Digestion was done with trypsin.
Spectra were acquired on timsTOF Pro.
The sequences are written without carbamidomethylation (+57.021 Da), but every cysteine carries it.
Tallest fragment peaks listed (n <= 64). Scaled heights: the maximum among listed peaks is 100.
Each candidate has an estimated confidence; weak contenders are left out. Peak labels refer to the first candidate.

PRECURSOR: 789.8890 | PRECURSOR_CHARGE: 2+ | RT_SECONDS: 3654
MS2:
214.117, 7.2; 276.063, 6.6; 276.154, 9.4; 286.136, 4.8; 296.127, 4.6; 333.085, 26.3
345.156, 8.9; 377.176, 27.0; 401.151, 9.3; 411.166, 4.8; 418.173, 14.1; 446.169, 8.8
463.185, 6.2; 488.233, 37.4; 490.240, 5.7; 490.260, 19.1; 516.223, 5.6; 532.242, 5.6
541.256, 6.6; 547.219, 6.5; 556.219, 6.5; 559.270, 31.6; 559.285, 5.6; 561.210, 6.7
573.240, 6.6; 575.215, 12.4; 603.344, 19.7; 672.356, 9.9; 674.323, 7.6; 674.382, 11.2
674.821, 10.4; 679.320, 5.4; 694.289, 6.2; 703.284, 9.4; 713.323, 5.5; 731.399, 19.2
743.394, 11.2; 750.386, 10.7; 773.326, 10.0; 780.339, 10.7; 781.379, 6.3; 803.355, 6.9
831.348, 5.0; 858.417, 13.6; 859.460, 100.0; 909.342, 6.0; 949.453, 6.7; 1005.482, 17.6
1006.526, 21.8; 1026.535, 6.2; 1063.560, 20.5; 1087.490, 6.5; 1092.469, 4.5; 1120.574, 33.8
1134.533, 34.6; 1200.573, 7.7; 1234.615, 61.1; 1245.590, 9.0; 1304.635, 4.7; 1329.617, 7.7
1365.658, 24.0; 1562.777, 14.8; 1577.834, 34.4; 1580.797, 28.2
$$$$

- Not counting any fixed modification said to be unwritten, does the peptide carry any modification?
  No modifications to list.

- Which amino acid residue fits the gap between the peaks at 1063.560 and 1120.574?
  Subtraction gives 57.014, which matches the residue mass of glycine (G) (57.021).

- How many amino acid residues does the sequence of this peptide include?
  16 residues in total.

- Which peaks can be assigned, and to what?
  y3 at 377.176 | y4 at 490.260 | y5 at 603.344 | y6 at 674.382 | y7 at 731.399 | y9 at 859.460 | y10 at 1006.526 | y11 at 1063.560 | y12 at 1120.574 | y13 at 1234.615 | y14 at 1365.658 | b2 at 214.117 | b3 at 345.156 | b5 at 516.223 | b6 at 573.240 | y14-H2O²⁺ at 674.323 | y14-NH3²⁺ at 674.821 | b6-NH3 at 556.219 | b7-NH3 at 703.284 | b8-H2O at 773.326 | b9-NH3 at 831.348 | p-NH3²⁺ at 781.379

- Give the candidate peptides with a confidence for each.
  NVMNGGFAGGALISDR (99%)
Probable second peptide in the scan: CDGIEFDAIAPDEK (2+), giving b2 at 276.063 | y2 at 276.154 | b3 at 333.085 | b4 at 446.169 | y4 at 488.233 | y5 at 559.270 | b5 at 575.215 | y6 at 672.356 | y7 at 743.394 | y8 at 858.417 | y9 at 1005.482 | b10 at 1092.469 | y10 at 1134.533 | y12 at 1304.635